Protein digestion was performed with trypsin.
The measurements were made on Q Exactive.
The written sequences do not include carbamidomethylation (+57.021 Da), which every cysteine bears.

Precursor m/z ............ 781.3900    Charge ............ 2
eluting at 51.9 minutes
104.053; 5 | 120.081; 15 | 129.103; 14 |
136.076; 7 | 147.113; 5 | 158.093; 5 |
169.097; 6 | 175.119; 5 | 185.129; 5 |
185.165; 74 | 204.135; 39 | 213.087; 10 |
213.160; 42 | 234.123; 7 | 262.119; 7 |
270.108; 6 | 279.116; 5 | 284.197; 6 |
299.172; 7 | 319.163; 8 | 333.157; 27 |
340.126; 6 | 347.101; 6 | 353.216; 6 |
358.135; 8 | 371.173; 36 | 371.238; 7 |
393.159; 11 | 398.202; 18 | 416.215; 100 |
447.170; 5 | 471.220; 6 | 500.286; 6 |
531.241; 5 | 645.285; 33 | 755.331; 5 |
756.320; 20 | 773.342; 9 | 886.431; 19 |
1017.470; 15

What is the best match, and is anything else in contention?
  VIANFMIQGGDPDGK, 99%

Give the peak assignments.
y1 147.11
y2 204.14
y3 319.16
y4 416.22
y5 531.24
y7 645.29
y8 773.34
y9 886.43
y10 1017.47
b2 213.16
b3 284.20
y1-H2O 129.10
y4-H2O 398.20
y8-H2O 755.33
y8-NH3 756.32
a2 185.17
int. IA 185.13
int. DP 213.09
int. NF-CO 234.12
int. NF 262.12
int. GDP 270.11
int. FM 279.12
int. IAN 299.17
int. ANF 333.16
int. QGGD 358.14
int. NFM 393.16
imm. M 104.05
imm. F 120.08

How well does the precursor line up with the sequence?
The deviation from the calculated m/z of 781.3876 is +3.1 ppm.